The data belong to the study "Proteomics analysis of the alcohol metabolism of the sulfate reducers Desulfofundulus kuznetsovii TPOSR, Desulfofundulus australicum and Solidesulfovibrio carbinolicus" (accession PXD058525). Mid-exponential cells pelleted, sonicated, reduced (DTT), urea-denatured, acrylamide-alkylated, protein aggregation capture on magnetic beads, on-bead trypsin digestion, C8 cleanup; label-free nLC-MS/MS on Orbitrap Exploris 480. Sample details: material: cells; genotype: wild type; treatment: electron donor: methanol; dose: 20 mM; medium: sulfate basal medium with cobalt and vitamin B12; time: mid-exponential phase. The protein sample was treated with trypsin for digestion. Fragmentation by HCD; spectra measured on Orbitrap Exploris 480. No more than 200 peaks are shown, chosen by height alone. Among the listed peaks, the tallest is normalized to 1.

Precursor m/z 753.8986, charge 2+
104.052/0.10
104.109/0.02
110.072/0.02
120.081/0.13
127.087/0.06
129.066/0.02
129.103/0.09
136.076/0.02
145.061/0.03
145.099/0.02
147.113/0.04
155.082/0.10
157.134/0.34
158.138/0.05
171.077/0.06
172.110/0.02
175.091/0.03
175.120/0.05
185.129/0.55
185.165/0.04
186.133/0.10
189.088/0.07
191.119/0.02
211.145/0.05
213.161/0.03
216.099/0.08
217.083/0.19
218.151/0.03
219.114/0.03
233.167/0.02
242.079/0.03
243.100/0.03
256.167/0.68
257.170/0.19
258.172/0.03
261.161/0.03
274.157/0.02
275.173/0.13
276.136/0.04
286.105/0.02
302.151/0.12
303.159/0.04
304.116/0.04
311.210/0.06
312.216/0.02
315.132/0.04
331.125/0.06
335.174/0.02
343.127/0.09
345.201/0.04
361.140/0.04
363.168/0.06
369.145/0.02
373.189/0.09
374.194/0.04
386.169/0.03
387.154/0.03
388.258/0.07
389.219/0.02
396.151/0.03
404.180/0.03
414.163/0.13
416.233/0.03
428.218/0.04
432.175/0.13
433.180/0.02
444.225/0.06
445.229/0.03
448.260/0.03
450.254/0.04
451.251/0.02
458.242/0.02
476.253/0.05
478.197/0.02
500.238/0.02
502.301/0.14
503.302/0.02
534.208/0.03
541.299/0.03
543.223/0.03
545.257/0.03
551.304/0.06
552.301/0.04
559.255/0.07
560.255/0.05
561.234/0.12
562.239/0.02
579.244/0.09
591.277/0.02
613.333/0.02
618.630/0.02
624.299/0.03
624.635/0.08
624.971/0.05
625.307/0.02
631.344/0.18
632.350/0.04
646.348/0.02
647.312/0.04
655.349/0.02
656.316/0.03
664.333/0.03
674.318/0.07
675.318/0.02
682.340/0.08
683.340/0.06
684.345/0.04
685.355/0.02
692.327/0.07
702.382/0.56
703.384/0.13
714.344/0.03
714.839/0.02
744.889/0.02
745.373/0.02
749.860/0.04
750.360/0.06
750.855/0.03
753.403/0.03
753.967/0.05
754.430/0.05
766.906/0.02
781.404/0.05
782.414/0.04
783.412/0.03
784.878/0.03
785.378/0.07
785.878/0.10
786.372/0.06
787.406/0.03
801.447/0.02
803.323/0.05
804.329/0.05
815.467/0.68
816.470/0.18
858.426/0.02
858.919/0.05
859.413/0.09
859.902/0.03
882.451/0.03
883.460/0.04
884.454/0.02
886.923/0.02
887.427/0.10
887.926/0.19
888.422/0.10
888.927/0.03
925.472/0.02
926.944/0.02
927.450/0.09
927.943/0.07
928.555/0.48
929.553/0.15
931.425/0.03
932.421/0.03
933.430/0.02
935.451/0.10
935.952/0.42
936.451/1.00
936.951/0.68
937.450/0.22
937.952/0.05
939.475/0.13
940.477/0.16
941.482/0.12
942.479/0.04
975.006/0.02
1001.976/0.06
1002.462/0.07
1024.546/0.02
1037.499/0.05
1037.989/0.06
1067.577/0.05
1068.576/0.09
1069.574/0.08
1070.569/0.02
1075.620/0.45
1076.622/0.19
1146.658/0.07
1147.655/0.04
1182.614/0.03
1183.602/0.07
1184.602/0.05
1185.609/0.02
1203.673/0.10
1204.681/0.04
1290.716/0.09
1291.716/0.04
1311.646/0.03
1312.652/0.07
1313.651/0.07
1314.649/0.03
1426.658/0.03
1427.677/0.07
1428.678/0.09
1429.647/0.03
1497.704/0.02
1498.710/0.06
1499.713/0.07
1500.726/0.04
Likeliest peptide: TDSGAFLLAENIGAK
P(correct): 99%
Also possible: none
Molecular formula: C66H107N17O23 | Theoretical neutral mass: 1505.7726 Da | Error: +6.7 ppm | Intensity explained: 35% | Bonds covered: 13 of 14 | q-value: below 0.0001 | From protein: Uridine kinase (C3Y92_01190, A0A4P6HHG7) | Neutral mass: 1505.783 Da | Stretches of unproven order: T1-D2
What each peak is: 120.081 is immonium F, 129.103 is y1-H2O+, 147.113 is y1+, 189.088 is a2+, 216.099 is SGA internal, 217.083 is b2+, 218.151 is y2+, 275.173 is y3+, 276.136 is GAF internal, 286.105 is b3-H2O+, 304.116 is b3+, 315.132 is AEN internal, 331.125 is DSGA internal, 343.127 is b4-H2O+, 361.140 is b4+, 363.168 is SGAF internal, 388.258 is y4+, 389.219 is GAFL internal, 404.180 is a5+, 414.163 is b5-H2O+, 428.218 is LAEN internal, 432.175 is b5+, 433.180 is b5+ M+1, 502.301 is y5+, 503.302 is y5+ M+1, 561.234 is b6-H2O+, 562.239 is b6-H2O+ M+1, 579.244 is b6+, 613.333 is y6-H2O+, 631.344 is y6+, 632.350 is y6+ M+1, 664.333 is a7+, 674.318 is b7-H2O+, 675.318 is b7-H2O+ M+1, 692.327 is b7+, 702.382 is y7+, 703.384 is y7+ M+1, 744.889 is parent-H2O++, 787.406 is b8-H2O+, 815.467 is y8+, 816.470 is y8+ M+1, 928.555 is y9+, 929.553 is y9+ M+1, 1075.620 is y10+, 1076.622 is y10+ M+1, 1146.658 is y11+, 1147.655 is y11+ M+1, 1203.673 is y12+, 1204.681 is y12+ M+1, 1290.716 is y13+, 1291.716 is y13+ M+1
Apparently also in the isolation window: ALAMPGFAADEDKGTVMTGFAR, charge 3, m/z 752.70; its peaks: 175.120 is y1+, 185.129 is b2+, 256.167 is b3+, 682.340 is y6+, 781.404 is y7+, 882.451 is y8+, 939.475 is y9+, 1067.577 is y10+, 1311.646 is y12+, 1497.704 is y14+